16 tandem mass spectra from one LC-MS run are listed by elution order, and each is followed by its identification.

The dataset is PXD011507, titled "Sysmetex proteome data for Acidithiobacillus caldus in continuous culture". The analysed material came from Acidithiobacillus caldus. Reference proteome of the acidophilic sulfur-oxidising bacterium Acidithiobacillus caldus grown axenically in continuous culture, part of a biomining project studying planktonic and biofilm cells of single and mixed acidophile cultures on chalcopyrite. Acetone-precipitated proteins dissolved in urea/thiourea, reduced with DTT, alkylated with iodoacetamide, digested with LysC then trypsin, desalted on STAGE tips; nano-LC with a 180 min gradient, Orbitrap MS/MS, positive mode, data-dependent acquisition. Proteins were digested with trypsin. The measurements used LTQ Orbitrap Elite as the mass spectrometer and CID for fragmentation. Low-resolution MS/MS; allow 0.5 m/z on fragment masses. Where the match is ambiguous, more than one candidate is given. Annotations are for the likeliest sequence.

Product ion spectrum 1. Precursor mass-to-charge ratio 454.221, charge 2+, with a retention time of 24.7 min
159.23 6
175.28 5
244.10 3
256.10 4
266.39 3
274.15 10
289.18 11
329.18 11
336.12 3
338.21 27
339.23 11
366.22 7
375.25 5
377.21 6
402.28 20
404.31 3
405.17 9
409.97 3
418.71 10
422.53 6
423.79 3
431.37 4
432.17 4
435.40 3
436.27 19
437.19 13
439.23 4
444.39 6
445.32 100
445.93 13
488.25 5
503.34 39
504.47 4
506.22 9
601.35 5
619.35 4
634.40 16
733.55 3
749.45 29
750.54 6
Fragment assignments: 175.28 -> y1 +R | 289.18 -> y2 +N | 402.28 -> y3 +I | 503.34 -> y4 +T | 634.40 -> y5 +M | 749.45 -> y6 +D | 375.25 -> y6^2 | 418.71 -> y7^2 +S | 159.23 -> b2 +AS | 274.15 -> b3 +D | 405.17 -> b4 +M | 506.22 -> b5 +T | 619.35 -> b6 +I | 256.10 -> b3-18 | 488.25 -> b5-18 | 601.35 -> b6-18 | 377.21 -> a4 | 445.32 -> prec-18^2 | 504.47 -> y4 isotope | 750.54 -> y6 isotope
Proposed peptide: ASDMTINR [confident]

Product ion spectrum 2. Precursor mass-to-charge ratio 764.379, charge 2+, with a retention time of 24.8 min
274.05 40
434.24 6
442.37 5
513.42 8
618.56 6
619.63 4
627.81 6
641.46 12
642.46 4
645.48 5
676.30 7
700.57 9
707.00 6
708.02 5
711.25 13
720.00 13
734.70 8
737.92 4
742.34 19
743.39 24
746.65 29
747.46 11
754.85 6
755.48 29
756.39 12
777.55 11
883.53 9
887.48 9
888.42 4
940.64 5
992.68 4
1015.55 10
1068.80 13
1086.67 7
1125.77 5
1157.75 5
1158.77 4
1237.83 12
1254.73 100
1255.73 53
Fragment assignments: 274.05 -> y3 +PSA | 645.48 -> y7 | 887.48 -> y9 +QN | 1015.55 -> y10 +Q | 1086.67 -> y11 +A | 1157.75 -> y12 +A | 513.42 -> b5 | 641.46 -> b6 +Q | 883.53 -> b8 +QN | 940.64 -> b9 +G | 1068.80 -> b10 +Q | 1125.77 -> b11 +G | 1254.73 -> b12 +E | 720.00 -> b14^2 +PS | 742.34 -> y8-17 | 755.48 -> prec-18^2 | 642.46 -> b6 isotope | 888.42 -> y9 isotope | 1158.77 -> y12 isotope | 1255.73 -> b12 isotope
Proposed peptide: KEIAAQQNGQGEPSA [confident]

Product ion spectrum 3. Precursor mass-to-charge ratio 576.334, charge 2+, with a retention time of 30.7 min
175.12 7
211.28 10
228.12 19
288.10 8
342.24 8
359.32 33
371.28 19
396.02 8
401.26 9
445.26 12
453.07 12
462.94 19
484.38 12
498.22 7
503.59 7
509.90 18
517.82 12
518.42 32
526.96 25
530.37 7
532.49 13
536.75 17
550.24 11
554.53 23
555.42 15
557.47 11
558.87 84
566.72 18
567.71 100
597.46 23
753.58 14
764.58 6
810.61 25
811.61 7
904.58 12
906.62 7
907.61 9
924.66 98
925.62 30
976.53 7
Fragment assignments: 371.28 -> y3 +SHK | 484.38 -> y4 +L | 597.46 -> y5 +L | 753.58 -> y7 +GV | 810.61 -> y8 +G | 924.66 -> y9 +N | 462.94 -> y9^2 | 526.96 -> y10^2 +Q | 228.12 -> b2 +VQ | 342.24 -> b3 +N | 555.42 -> b6 +GGV | 503.59 -> b10^2 | 906.62 -> y9-18 | 907.61 -> y9-17 | 211.28 -> b2-17 | 764.58 -> b8-17 | 567.71 -> prec-18^2 | 811.61 -> y8 isotope | 925.62 -> y9 isotope
Proposed peptide: VQNGGVLLSHK [confident]

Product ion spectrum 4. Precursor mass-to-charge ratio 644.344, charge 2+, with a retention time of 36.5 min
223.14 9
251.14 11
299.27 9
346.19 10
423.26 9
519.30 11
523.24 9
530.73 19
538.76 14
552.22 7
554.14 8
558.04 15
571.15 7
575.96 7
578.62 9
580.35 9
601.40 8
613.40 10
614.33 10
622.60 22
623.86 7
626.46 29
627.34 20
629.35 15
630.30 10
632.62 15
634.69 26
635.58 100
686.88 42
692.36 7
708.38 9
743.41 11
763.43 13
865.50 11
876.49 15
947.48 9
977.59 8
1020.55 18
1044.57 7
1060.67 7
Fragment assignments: 423.26 -> y3 +FTR | 552.22 -> y4 +E | 708.38 -> y5 +R | 519.30 -> y8^2 +ISE | 575.96 -> y9^2 +I | 251.14 -> b2 +HI | 580.35 -> b5 +ISE | 865.50 -> b7 +RE | 1020.55 -> y8-17 | 346.19 -> b3-18 | 223.14 -> a2 | 635.58 -> prec-18^2
Proposed peptide: HIISEREFTR [confident]

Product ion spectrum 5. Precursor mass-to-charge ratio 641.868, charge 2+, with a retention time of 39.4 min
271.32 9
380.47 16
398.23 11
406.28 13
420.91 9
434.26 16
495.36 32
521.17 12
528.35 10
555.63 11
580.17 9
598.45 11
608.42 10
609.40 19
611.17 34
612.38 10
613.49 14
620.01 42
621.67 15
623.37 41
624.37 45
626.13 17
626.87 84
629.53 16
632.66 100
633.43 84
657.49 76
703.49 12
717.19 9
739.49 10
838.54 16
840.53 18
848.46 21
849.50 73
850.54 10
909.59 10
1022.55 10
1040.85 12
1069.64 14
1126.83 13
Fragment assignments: 657.49 -> y6 | 1069.64 -> y10 | 739.49 -> b7 | 838.54 -> b8 +V | 909.59 -> b9 +A | 406.28 -> b4-18 | 608.42 -> b6-18 | 609.40 -> b6-17 | 632.66 -> prec-18^2
Proposed peptide: RGLPSDLVAQAR [confident]

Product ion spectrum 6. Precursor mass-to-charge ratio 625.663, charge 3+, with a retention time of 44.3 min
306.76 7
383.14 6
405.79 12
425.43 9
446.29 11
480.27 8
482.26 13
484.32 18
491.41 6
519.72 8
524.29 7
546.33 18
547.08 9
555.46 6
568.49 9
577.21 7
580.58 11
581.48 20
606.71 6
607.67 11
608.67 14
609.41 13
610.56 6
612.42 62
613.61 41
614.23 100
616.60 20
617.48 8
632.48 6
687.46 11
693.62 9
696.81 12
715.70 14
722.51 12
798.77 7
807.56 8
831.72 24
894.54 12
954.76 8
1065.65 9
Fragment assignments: 446.29 -> y4 | 609.41 -> y5 +Y | 722.51 -> y6 +L | 894.54 -> y8 +GD | 1065.65 -> y10 +GN | 632.48 -> y12^2 +PT | 696.81 -> y13^2 +Q | 484.32 -> b4 | 612.42 -> b5 +Q | 306.76 -> b5^2 | 405.79 -> b7^2 +PT | 491.41 -> b9^2 +GN | 519.72 -> b10^2 +G | 715.70 -> b13^2 +DLY | 807.56 -> b15^2 +AL | 524.29 -> y10-18^2 | 687.46 -> y13-18^2 | 425.43 -> b8-18^2 | 568.49 -> b11-18^2 | 610.56 -> y5 isotope
Proposed peptide: DRVIQPTGNGDLYALDK [confident]

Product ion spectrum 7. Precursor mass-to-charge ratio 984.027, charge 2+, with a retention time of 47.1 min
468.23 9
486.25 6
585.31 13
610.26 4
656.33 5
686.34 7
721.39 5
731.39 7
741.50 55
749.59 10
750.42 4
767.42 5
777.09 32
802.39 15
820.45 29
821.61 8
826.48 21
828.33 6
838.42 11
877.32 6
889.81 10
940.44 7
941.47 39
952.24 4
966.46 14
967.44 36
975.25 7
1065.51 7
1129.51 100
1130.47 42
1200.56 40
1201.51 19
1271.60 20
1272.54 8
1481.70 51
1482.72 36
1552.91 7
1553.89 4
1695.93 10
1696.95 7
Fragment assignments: 686.34 -> y7 | 828.33 -> y9 +AA | 1129.51 -> y12 +PGM(+15.99) | 1200.56 -> y13 +A | 1271.60 -> y14 +A | 1481.70 -> y16 +PI | 741.50 -> y16^2 | 1552.91 -> y17 +A | 777.09 -> y17^2 | 826.48 -> y18^2 +V | 486.25 -> b5 | 767.42 -> b8 +PIA | 838.42 -> b9 +A | 1695.93 -> b19 | 468.23 -> b5-18 | 749.59 -> b8-18 | 820.45 -> b9-18 | 821.61 -> b9-18 isotope | 1130.47 -> y12 isotope | 1201.51 -> y13 isotope | 1272.54 -> y14 isotope | 1482.72 -> y16 isotope | 1696.95 -> b19 isotope
Proposed peptide: TLTVAPIAAPGM(+15.99)AAGSQAAPR [confident]

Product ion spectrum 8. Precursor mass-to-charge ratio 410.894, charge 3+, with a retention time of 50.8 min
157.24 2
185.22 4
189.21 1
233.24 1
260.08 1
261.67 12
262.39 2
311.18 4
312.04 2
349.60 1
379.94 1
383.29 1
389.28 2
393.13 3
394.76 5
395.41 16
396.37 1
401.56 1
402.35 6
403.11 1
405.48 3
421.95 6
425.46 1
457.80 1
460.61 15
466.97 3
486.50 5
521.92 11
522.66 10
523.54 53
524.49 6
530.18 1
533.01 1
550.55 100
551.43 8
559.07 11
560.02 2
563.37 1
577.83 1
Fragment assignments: 421.95 -> y7^2 | 486.50 -> y8^2 +E | 521.92 -> y9^2 +A | 550.55 -> y10^2 +G | 157.24 -> y1-18
Proposed peptide: MGAEGIRDLLR [confident]

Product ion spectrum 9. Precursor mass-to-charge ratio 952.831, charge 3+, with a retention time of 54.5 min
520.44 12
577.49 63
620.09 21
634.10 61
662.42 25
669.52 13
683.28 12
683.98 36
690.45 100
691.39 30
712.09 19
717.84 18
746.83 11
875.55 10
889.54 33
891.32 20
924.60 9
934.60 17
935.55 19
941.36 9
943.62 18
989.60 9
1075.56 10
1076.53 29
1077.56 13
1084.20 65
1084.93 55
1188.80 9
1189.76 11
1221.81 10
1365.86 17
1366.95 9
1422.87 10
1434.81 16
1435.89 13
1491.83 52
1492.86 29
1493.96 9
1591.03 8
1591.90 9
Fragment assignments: 875.55 -> y8 | 989.60 -> y9 +N | 1434.81 -> y13 | 717.84 -> y13^2 | 1491.83 -> y14 +G | 746.83 -> y14^2 | 1591.03 -> y15 +V | 1084.20 -> y20^2 | 690.45 -> b6 | 924.60 -> b8 +PH | 577.49 -> b10^2 +DN | 634.10 -> b11^2 +L | 1365.86 -> b12 +V | 683.28 -> b12^2 | 1422.87 -> b13 +G | 712.09 -> b13^2 | 891.32 -> b16^2 +PNF | 934.60 -> b17^2 +S | 662.42 -> a6 | 520.44 -> b4 or b9^2 | 669.52 -> y12^2 or y6-18 | 1076.53 -> y10 or b20-18^2 | 691.39 -> b6 isotope | 1366.95 -> b12 isotope | 1435.89 -> y13 isotope | 1492.86 -> y14 isotope | 1591.90 -> y15 isotope
Proposed peptide: RYISAVPHDNLVGPNFSNSTTGIIQR [probable]

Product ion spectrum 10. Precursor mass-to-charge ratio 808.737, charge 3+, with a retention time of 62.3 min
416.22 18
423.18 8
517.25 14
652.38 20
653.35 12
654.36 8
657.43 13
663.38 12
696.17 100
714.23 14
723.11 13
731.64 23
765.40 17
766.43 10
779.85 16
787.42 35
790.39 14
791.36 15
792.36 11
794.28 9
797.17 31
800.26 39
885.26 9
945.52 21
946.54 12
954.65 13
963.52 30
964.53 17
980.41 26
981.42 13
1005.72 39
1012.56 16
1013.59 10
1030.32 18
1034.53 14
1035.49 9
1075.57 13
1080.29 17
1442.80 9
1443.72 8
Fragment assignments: 416.22 -> y4 | 517.25 -> y5 +T | 980.41 -> y9 | 696.17 -> y13^2 | 731.64 -> y14^2 +A | 787.42 -> y15^2 +I | 963.52 -> b10 | 1034.53 -> b11 +A | 723.11 -> b15^2 | 954.65 -> b19^2 | 790.39 -> y7-18 | 791.36 -> y7-17 | 1075.57 -> y10-18 | 657.43 -> b14-18^2 | 800.26 -> b17-18^2 | 765.40 -> a8 | 945.52 -> b19-18^2 or b10-18 | 964.53 -> b10 isotope | 981.42 -> y9 isotope | 1035.49 -> b11 isotope
Proposed peptide: TFVTGTDAGIAPSLLGDYQTPDGK [probable]

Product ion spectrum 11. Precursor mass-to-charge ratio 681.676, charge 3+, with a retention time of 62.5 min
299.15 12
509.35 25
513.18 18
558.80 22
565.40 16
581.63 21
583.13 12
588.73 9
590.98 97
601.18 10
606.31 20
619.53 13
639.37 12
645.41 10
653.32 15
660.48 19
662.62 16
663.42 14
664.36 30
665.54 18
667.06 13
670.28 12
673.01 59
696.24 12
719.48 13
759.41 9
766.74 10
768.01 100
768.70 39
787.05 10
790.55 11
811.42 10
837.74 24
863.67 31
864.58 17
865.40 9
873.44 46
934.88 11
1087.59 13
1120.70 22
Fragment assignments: 565.40 -> y5 | 811.42 -> y7 +MD | 590.98 -> y11^2 | 719.48 -> y13^2 +AW | 768.01 -> y14^2 +P | 299.15 -> b3 +AVQ | 509.35 -> b5 +PI | 606.31 -> b6 +P | 863.67 -> b8 +AW | 581.63 -> b11^2 +PNS | 768.70 -> b15^2 | 934.88 -> b18^2 +YGL | 660.48 -> b7-17 | 864.58 -> b8 isotope
Proposed peptide: AVQPIPAWPNSAMDGYGLR [probable]

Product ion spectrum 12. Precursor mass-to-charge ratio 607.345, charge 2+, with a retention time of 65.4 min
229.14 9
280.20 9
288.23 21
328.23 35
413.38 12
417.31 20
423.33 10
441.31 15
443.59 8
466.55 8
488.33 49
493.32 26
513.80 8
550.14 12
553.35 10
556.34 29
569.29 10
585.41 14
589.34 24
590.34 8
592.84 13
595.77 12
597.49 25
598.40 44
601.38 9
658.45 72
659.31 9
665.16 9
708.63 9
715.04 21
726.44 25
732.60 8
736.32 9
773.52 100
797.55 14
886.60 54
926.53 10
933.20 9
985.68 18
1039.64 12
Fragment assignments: 288.23 -> y2 +IR | 417.31 -> y3 +E | 488.33 -> y4 +A | 601.38 -> y5 +L | 658.45 -> y6 +G | 773.52 -> y7 +D | 886.60 -> y8 +L | 443.59 -> y8^2 | 985.68 -> y9 +V | 493.32 -> y9^2 | 229.14 -> b2 +LD | 328.23 -> b3 +V | 441.31 -> b4 +L | 556.34 -> b5 +D | 726.44 -> b7 +GL | 797.55 -> b8 +A | 926.53 -> b9 +E | 1039.64 -> b10 +I | 423.33 -> b4-18 | 413.38 -> a4 | 585.41 -> a6 | 598.40 -> prec-18^2 | 659.31 -> y6 isotope
Proposed peptide: LDVLDGLAEIR [confident]

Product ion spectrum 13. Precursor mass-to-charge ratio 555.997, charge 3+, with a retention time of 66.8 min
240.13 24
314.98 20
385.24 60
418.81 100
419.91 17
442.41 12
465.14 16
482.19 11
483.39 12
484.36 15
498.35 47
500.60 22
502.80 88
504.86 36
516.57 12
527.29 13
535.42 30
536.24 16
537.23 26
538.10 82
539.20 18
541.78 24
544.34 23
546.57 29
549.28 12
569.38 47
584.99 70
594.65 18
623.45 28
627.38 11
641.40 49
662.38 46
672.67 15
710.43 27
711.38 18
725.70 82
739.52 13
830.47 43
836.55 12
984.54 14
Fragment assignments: 385.24 -> y3 +PIR | 498.35 -> y4 +L | 569.38 -> y5 +A | 739.52 -> y7 +GL | 836.55 -> y8 +P | 418.81 -> y8^2 | 502.80 -> y10^2 +PA | 662.38 -> b6 | 830.47 -> b8 +PA | 984.54 -> b10 +PG | 549.28 -> b11^2 +L | 584.99 -> b12^2 +A | 641.40 -> b13^2 +L
Proposed peptide: LSSQFVPAPGLALPIR [probable]

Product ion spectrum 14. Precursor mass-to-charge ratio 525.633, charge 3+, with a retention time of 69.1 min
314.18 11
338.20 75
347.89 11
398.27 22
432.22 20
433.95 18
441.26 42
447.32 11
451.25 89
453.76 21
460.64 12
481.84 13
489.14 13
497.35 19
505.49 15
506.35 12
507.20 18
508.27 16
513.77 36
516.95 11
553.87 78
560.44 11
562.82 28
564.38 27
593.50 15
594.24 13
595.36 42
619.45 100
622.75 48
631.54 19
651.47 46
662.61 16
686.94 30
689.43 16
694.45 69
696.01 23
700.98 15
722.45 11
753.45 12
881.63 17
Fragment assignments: 338.20 -> y2 +YR | 451.25 -> y3 +L | 564.38 -> y4 +L | 651.47 -> y5 +S | 881.63 -> y7 +TE | 441.26 -> y7^2 | 631.54 -> y11^2 | 696.01 -> y12^2 +E | 314.18 -> b3 +LAE | 595.36 -> b6 +PLA | 694.45 -> b7 +V | 347.89 -> b7^2 | 398.27 -> b8^2 +T | 562.82 -> b11^2 +ESL | 619.45 -> b12^2 +L | 700.98 -> b13^2 +Y | 453.76 -> b9-18^2 | 497.35 -> b10-18^2 | 553.87 -> b11-18^2
Proposed peptide: LAEPLAVTESLLYR [confident]

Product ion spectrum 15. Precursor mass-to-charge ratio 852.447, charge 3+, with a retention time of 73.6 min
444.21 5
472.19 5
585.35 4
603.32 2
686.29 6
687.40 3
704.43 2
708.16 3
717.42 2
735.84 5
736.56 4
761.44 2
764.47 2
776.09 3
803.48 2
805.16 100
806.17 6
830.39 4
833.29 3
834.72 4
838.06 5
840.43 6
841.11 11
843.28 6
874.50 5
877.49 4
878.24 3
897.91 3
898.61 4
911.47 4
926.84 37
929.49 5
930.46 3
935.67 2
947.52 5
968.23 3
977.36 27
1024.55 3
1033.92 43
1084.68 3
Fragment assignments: 764.47 -> y6 | 877.49 -> y7 +I | 805.16 -> y14^2 | 926.84 -> y17^2 +GSV | 977.36 -> y18^2 +T | 1033.92 -> y19^2 +L | 603.32 -> b6 | 704.43 -> b7 +T | 761.44 -> b8 +G | 947.52 -> b10 +SV | 585.35 -> b6-18 | 830.39 -> b9-18 | 929.49 -> b10-18 | 930.46 -> b10-18 isotope
Proposed peptide: EGFGVLTGSVPPGVDEHIYAELLR [probable]

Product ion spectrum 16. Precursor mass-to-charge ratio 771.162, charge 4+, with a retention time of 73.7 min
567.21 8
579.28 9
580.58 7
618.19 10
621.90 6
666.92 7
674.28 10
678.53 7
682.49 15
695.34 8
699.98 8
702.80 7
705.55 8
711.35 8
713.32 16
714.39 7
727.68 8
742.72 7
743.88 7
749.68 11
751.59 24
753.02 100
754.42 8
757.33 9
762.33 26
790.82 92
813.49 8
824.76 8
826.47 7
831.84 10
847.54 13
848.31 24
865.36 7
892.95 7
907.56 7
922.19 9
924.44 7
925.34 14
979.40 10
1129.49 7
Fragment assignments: 813.49 -> y8 | 831.84 -> y15^2 | 924.44 -> y17^2 +GE | 753.02 -> y21^3 | 790.82 -> y22^3 +L | 713.32 -> b7 | 826.47 -> b8 +L | 711.35 -> b14^2 | 925.34 -> b18^2 | 695.34 -> b7-18 | 714.39 -> b7 isotope
Proposed peptide: GLEQIATLPDPVGEISDLTYRPSGIQVGR [probable]